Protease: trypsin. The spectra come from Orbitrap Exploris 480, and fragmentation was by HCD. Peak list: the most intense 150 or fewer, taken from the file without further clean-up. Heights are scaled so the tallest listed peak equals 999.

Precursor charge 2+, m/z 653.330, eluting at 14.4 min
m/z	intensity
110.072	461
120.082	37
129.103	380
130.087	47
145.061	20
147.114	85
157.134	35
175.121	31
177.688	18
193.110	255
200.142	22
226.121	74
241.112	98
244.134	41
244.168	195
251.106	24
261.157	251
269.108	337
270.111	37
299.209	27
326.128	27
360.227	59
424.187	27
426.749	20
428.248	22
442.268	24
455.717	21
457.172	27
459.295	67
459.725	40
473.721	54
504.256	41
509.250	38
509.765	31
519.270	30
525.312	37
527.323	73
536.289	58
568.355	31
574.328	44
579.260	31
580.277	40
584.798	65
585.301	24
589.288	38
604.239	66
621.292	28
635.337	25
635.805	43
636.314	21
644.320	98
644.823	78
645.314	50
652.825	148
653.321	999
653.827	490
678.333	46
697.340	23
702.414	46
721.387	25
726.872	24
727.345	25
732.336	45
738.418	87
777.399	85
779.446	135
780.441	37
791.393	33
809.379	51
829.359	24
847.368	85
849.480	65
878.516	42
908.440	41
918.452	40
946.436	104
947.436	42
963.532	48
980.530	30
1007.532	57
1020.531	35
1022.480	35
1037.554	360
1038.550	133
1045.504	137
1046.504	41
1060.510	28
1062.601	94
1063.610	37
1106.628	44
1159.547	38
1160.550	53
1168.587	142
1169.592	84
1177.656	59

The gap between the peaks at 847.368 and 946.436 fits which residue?
gap=99.068; residue=valine (V); residue mass=99.068

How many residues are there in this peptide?
Residue count: 11.

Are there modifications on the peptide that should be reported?
Negative.

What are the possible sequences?
HMGMFKDVVNK, 0.99

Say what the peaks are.
mz,ion
110.072,immonium H
120.082,immonium F
129.103,y1-H2O
130.087,y1-NH3
147.114,y1
241.112,a2
244.134,y2-NH3
261.157,y2
269.108,b2
270.111,b2 iso1
326.128,b3
360.227,y3
424.187,b7^2+
442.268,y4-NH3
457.172,b4
459.295,y4
473.721,b8^2+
574.328,y5
580.277,b10^2+
584.798,y10^2+
585.301,y10^2+ iso1
604.239,b5
644.320,prec-H2O^2+
644.823,prec-H2O^2+ iso1
702.414,y6
732.336,b6
829.359,b7-H2O
847.368,b7
849.480,y7
946.436,b8
947.436,b8 iso1
980.530,y8
1020.531,y9-NH3
1037.554,y9
1038.550,y9 iso1
1045.504,b9
1046.504,b9 iso1
1159.547,b10
1160.550,b10 iso1
1168.587,y10
1169.592,y10 iso1
Further peaks fit a co-eluting peptide: KAVEVPNPQVPK, 2+, precursor 653.38. Ions: b2 200.142, y2 244.168, b3 299.209, b5 527.323, b7 738.418, y7 779.446, y8 878.516, b9 963.532, b10 1062.601, y10 1106.628